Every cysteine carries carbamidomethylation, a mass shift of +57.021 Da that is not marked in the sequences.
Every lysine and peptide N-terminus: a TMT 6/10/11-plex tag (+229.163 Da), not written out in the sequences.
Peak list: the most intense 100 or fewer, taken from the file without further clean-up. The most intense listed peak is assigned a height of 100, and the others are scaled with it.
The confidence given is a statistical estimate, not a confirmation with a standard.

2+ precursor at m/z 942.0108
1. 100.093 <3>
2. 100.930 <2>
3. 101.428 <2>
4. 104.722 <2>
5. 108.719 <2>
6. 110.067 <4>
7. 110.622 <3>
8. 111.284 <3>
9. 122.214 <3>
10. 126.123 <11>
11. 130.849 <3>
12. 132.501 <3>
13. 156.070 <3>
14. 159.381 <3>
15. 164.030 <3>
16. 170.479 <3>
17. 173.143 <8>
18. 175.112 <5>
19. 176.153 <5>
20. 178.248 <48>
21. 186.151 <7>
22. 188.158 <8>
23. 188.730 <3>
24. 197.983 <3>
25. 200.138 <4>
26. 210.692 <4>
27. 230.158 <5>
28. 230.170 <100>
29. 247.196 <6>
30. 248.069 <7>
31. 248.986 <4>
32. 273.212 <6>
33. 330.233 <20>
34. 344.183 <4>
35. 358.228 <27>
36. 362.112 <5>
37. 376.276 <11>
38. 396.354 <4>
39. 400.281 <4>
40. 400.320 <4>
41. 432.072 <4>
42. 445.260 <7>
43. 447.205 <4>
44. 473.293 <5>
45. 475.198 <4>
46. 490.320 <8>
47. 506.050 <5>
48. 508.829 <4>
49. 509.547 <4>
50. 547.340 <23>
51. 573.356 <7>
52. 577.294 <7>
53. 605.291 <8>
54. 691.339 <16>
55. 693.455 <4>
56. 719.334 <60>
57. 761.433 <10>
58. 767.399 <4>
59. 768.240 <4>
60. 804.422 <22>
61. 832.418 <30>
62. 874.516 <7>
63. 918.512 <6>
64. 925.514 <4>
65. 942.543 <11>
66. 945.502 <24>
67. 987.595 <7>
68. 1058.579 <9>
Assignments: 376.276 = y1 +K, 490.320 = y2 +N, 358.228 = b1 +Q, 445.260 = b2 +S, 605.291 = b3 +C, 719.334 = b4 +N, 832.418 = b5 +I, 945.502 = b6 +L, 1058.579 = b7 +I, 473.293 = y2-NH3, 573.356 = y3-CH4SO, 761.433 = y5-CH4SO, 874.516 = y6-CH4SO, 330.233 = a1, 577.294 = a3, 691.339 = a4, 804.422 = a5, 362.112 = internal SCN, 475.198 = internal SCNI, 230.170 = intact tag, 126.123 = reporter
Sequence: QSCNILISTM[Oxidation]NK (99%)
Mods: oxidation on M10; Formula: C73[13C]8H141N19[15N]2O25S2; Calculated mass: 1882.0058 Da; Mass error: +0.7 ppm; Explained intensity: 60%; Bonds covered: 9 of 11; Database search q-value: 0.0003; Protein: Dynactin subunit 1 (DCTN1, Q14203); Species: Homo sapiens; Neutral mass: 1882.007 Da

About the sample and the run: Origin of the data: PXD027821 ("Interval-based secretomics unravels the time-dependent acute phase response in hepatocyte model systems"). The biological source of the sample is Homo sapiens. Sample conditions: material: secretome (cell culture supernatant). Peptides were generated by digestion with trypsin. Note that the instrument was Q Exactive.